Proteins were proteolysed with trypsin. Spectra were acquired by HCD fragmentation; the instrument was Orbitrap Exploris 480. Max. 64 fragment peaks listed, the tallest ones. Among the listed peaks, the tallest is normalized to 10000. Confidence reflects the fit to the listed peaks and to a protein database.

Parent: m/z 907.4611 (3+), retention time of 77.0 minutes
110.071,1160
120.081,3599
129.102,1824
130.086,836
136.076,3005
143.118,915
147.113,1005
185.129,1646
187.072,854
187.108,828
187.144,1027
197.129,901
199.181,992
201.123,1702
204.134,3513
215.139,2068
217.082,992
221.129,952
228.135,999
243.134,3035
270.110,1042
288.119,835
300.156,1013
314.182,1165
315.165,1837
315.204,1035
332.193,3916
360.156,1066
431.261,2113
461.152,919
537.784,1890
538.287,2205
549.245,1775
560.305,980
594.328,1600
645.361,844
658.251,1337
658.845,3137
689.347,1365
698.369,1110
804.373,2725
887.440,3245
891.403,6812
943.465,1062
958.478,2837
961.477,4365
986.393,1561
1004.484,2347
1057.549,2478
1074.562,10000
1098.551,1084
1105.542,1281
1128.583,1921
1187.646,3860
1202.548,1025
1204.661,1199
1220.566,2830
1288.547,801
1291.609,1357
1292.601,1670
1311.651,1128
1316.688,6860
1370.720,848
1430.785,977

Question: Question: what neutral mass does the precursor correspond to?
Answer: It is 2719.361 Da, since (m/z − 1.00728) × 3 gives that value.

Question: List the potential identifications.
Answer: TFYHPTTLLIEIADTLSDEEVQGK [near certain, 99%]

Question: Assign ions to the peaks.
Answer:
- 147.113: y1
- 204.134: y2
- 332.193: y3
- 431.261: y4
- 560.305: y5
- 689.347: y6
- 804.373: y7
- 891.403: y8
- 1004.484: y9
- 1105.542: y10
- 1220.566: y11
- 1291.609: y12
- 549.245: b4
- 961.477: b8
- 1074.562: b9
- 537.784: b9 2+
- 1187.646: b10
- 594.328: b10 2+
- 1316.688: b11
- 658.845: b11 2+
- 129.102: y1-H2O
- 130.086: y1-NH3
- 187.108: y2-NH3
- 314.182: y3-H2O
- 315.165: y3-NH3
- 1202.548: y11-H2O
- 943.465: b8-H2O
- 221.129: a2
- 185.129: IA internal
- 187.072: AD internal
- 187.144: TL-CO internal
- 197.129: TL-H2O internal
- 201.123: LS internal
- 215.139: TL internal
- 217.082: DT internal
- 228.135: VQ internal
- 243.134: IE internal
- 270.110: ADT-H2O internal
- 288.119: ADT internal
- 300.156: PTT internal
- 461.152: SDEE internal
- 110.071: imm(H)
- 120.081: imm(F)
- 136.076: imm(Y)
- 538.287: b9 2+ 13C
- 1292.601: y12 13C

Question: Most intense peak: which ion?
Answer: Peak m/z 1074.562 -> b9: the first 9 residues (TFYHPTTLL), charge 1+.

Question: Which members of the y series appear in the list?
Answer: y1, y2, y3, y4, y5, y6, y7, y8, y9, y10, y11 and y12.

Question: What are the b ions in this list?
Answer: b4, b8, b9, b10 and b11.

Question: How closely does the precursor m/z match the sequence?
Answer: The error is +0.8 ppm, given a calculated m/z of 907.4604.